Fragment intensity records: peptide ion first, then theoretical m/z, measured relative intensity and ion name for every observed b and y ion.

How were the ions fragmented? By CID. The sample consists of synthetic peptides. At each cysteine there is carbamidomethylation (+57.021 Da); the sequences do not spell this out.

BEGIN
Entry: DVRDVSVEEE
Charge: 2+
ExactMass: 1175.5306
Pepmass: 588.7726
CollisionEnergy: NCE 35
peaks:
215.103 [2] = b2
277.103 [13] = y2
371.204 [10] = b3
386.203 [4] = b7++
406.146 [23] = y3
450.725 [7] = b8++
481.725 [4] = y8++
486.231 [13] = b4
505.214 [10] = y4
515.246 [37] = b9++
531.259 [2] = y9++
672.331 [16] = b6
691.314 [2] = y6
771.400 [100] = b7
806.341 [4] = y7
900.442 [66] = b8
962.443 [6] = y8
1029.485 [37] = b9
END

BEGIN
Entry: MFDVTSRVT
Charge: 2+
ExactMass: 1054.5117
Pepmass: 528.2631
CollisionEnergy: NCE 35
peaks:
219.134 [6] = y2
279.116 [24] = b2
375.235 [8] = y3
394.143 [27] = b3
419.200 [31] = b7++
462.267 [28] = y4
468.734 [100] = b8++
493.212 [31] = b4
563.315 [66] = y5
594.259 [9] = b5
662.383 [17] = y6
681.291 [2] = b6
777.410 [71] = y7
837.392 [25] = b7
924.479 [8] = y8
936.461 [30] = b8
END

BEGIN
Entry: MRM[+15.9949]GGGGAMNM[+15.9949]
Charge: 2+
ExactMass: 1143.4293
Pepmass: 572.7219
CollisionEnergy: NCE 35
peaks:
166.053 [8] = y1
280.096 [57] = y2
288.149 [13] = b2
411.137 [34] = y3
433.177 [7] = b9++
435.184 [10] = b3
482.174 [23] = y4
490.199 [43] = b10++
492.206 [16] = b4
507.202 [8] = y10++
539.195 [15] = y5
549.227 [13] = b5
596.217 [8] = y6
606.249 [13] = b6
653.238 [10] = y7
663.270 [15] = b7
710.260 [5] = y8
734.307 [56] = b8
857.295 [16] = y9
865.348 [100] = b9
979.391 [64] = b10
END

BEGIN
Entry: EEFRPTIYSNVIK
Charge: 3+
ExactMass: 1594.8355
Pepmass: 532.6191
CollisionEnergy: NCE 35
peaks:
260.197 [3] = y2
359.265 [1] = y3
362.205 [56] = y6++
437.227 [2] = b7++
469.271 [1] = y8++
473.308 [5] = y4
517.798 [15] = y9++
518.759 [9] = b8++
560.340 [25] = y5
595.848 [17] = y10++
659.315 [9] = b5
668.830 [1] = b11++
669.382 [15] = y11++
723.404 [100] = y6
725.372 [11] = b12++
733.904 [2] = y12++
836.488 [10] = y7
END

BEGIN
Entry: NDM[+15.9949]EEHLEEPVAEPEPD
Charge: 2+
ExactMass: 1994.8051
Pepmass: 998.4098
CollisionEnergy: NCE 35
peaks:
360.140 [2] = y3
457.193 [56] = y4
586.235 [16] = y5
620.743 [2] = b10++
635.198 [1] = b5
657.273 [12] = y6
705.796 [4] = b12++
745.836 [1] = y13++
756.341 [4] = y7
770.317 [15] = b13++
772.257 [4] = b6
810.357 [2] = y14++
818.843 [6] = b14++
853.394 [64] = y8
883.875 [33] = y15++
885.341 [6] = b7
931.891 [20] = b16++
941.388 [18] = y16++
982.436 [11] = y9
1014.383 [16] = b8
1111.479 [4] = y10
1143.426 [77] = b9
1224.563 [2] = y11
1240.479 [2] = b10
1339.547 [40] = b11
1361.622 [1] = y12
1410.584 [45] = b12
1539.627 [100] = b13
1765.722 [24] = b15
1766.743 [19] = y15
END

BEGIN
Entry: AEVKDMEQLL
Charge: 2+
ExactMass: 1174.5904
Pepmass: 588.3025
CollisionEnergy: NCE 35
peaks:
201.087 [5] = b2
245.186 [11] = y2
300.155 [5] = b3
373.245 [5] = y3
428.250 [6] = b4
466.213 [29] = b8++
488.263 [2] = y8++
502.287 [5] = y4
522.755 [100] = b9++
543.277 [2] = b5
633.328 [1] = y5
674.318 [7] = b6
748.355 [4] = y6
803.360 [12] = b7
876.450 [6] = y7
931.419 [59] = b8
975.518 [7] = y8
1044.503 [13] = b9
END

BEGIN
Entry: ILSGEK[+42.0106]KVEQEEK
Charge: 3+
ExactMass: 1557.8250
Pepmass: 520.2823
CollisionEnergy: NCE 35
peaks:
227.175 [7] = b2
276.155 [2] = y2
445.235 [2] = y7++
449.274 [1] = b8++
530.288 [2] = y8++
623.320 [3] = y10++
666.836 [100] = y11++
723.378 [10] = y12++
END

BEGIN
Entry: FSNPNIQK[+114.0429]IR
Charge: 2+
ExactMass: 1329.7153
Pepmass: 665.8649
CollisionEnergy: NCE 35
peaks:
235.108 [3] = b2
288.203 [9] = y2
349.151 [5] = b3
443.267 [4] = y6++
446.203 [1] = b4
491.793 [100] = y7++
530.341 [24] = y3
548.815 [79] = y8++
560.246 [4] = b5
592.331 [10] = y9++
658.399 [45] = y4
673.330 [5] = b6
771.484 [15] = y5
801.389 [10] = b7
885.526 [7] = y6
982.579 [78] = y7
1043.527 [5] = b8
1096.622 [3] = y8
1156.611 [12] = b9
1183.654 [4] = y9
END

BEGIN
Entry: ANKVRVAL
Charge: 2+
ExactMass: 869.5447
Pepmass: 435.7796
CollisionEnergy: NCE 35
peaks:
132.102 [5] = y1
186.087 [14] = b2
203.139 [10] = y2
279.192 [6] = y5++
285.180 [3] = b5++
302.207 [2] = y3
314.182 [6] = b3
334.714 [27] = b6++
343.240 [65] = y6++
370.232 [57] = b7++
400.261 [36] = y7++
413.251 [21] = b4
458.309 [36] = y4
557.377 [100] = y5
569.352 [6] = b5
668.420 [11] = b6
685.472 [36] = y6
739.457 [6] = b7
END

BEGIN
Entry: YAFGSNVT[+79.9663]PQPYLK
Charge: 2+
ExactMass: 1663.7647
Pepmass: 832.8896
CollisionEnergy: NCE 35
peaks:
382.176 [9] = b3
423.260 [13] = y3
439.198 [4] = b4
520.313 [61] = y4
526.230 [17] = b5
570.278 [13] = y9++
613.794 [9] = y10++
640.273 [13] = b6
642.305 [13] = y11++
648.372 [4] = y5
715.839 [78] = y12++
739.341 [87] = b7
745.424 [100] = y6
751.358 [13] = y13++
926.438 [57] = y7
1025.507 [13] = y8
1139.550 [22] = y9
1145.466 [17] = b10
1226.582 [13] = y10
1283.603 [22] = y11
1518.667 [4] = b13
END